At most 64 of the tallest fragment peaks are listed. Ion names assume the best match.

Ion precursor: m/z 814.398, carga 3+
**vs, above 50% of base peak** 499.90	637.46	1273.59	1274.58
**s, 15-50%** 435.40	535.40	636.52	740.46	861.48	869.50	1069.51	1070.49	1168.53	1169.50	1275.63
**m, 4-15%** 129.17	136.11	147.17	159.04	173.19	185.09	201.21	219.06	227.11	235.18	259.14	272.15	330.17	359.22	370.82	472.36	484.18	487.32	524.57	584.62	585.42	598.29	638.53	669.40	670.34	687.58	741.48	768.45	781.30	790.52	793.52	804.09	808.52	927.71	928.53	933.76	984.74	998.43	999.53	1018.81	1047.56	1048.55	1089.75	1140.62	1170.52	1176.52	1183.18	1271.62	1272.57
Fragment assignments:
159.04,Imm-W
359.22,y(3)
370.82,b(8) 2+
435.40,b(9) 2+
487.32,y(4)
499.90,b(10) 2+
535.40,b(11) 2+
598.29,b(6)
637.46,y(11) 2+
669.40,b(7)
670.34,b(7) iso1
740.46,b(8)
741.48,b(8) iso1
790.52,y(7)
808.52,precursor-H2O 3+
861.48,y(8)
869.50,b(9)
998.43,b(10)
999.53,b(10) iso1
1047.56,y(9)
1048.55,y(9) iso1
1069.51,b(11)
1070.49,b(11) iso1
1168.53,b(12)
1169.50,b(12) iso1
1176.52,y(10)
1273.59,y(11)
1274.58,y(11) iso1
First choice: DRASPAAAEEAVPEWASCLKSPR [99%]
Chemical formula: C104H165N31O35S; Bond coverage: 13 of 22; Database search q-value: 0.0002; Protein: Synaptopodin (Synpo, Q8CC35); Location: 669-691; Taxon: Mus musculus; Observed mass: 2440.172 Da; Residues whose order the peaks leave open: D1-A6, S17-L19, S21-R23

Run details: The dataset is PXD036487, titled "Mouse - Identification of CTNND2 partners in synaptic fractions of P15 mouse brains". The biological source of the sample is Mus musculus. Sample conditions: strain: Swiss; material: brain synaptic membrane fraction; time: postnatal day 15. The digesting enzyme was trypsin. Spectra were acquired by HCD fragmentation; the instrument was Orbitrap Fusion. Fragments were measured at unit resolution, so match them within 0.5 m/z.